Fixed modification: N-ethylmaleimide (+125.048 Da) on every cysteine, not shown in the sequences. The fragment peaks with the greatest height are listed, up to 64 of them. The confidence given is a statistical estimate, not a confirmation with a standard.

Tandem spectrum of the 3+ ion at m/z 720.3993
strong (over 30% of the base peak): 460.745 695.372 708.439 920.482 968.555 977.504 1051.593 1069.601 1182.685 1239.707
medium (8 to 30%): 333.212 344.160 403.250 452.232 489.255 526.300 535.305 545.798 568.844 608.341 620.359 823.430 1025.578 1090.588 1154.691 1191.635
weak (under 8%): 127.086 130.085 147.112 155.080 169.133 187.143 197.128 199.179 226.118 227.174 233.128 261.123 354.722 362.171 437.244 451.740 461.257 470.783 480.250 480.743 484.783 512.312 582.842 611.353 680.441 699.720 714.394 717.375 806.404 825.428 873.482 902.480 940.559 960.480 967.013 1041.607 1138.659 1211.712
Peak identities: 147.11 -> y(1) +K, 333.21 -> y(3) +SV, 608.34 -> y(5) +FQ, 695.37 -> y(6) +S, 823.43 -> y(7) +Q, 920.48 -> y(8) +P, 460.75 -> y(8) 2+, 977.50 -> y(9) +G, 489.26 -> y(9) 2+, 1090.59 -> y(10) +L, 545.80 -> y(10) 2+, 1191.64 -> y(11) +T, 967.01 -> y(17) 2+, 227.17 -> b(2) +LL, 708.44 -> b(6), 354.72 -> b(6) 2+, 403.25 -> b(7) 2+ +P, 968.56 -> b(8) +Y, 484.78 -> b(8) 2+, 1069.60 -> b(9) +T, 535.31 -> b(9) 2+, 1182.69 -> b(10) +L, 1239.71 -> b(11) +G, 620.36 -> b(11) 2+, 130.09 -> y(1)-NH3, 806.40 -> y(7)-NH3, 451.74 -> y(8)-H2O 2+, 452.23 -> y(8)-NH3 2+, 960.48 -> y(9)-NH3, 480.25 -> y(9)-H2O 2+, 480.74 -> y(9)-NH3 2+, 717.38 -> y(13)-H2O 2+, 1051.59 -> b(9)-H2O, 526.30 -> b(9)-H2O 2+, 582.84 -> b(10)-H2O 2+, 611.35 -> b(11)-H2O 2+, 199.18 -> a(2), 680.44 -> a(6), 940.56 -> a(8), 1041.61 -> a(9), 1154.69 -> a(10), 1211.71 -> a(11), 714.39 -> parent-H2O 3+, 127.09 -> internal GP-CO, 155.08 -> internal GP, 169.13 -> internal PV-CO, 197.13 -> internal PV, 226.12 -> internal PQ, 233.13 -> internal PY-CO, 261.12 -> internal PY, 344.16 -> internal PYT-H2O, 362.17 -> internal PYT
Candidates, best first:
#1 LLERPVPYTLGPQSFQSVK: 0.99
Mods: none | Molecular formula: C100H159N25O28 | Mass error: -1.2 ppm | Share of listed intensity explained: 93% | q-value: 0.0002 | Measured neutral mass: 2158.176 Da | Residues whose order the peaks leave open: E3-V6, F15-Q16, S17-V18

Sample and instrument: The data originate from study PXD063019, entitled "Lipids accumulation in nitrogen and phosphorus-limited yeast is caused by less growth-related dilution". Species listed for the study: Yarrowia lipolytica and Rhodotorula toruloides. Experimental condition: strain: IFO0880; material: cells; method: label-free data-dependent acquisition, Orbitrap Fusion Lumos. Protease: trypsin. Fragmentation method: HCD.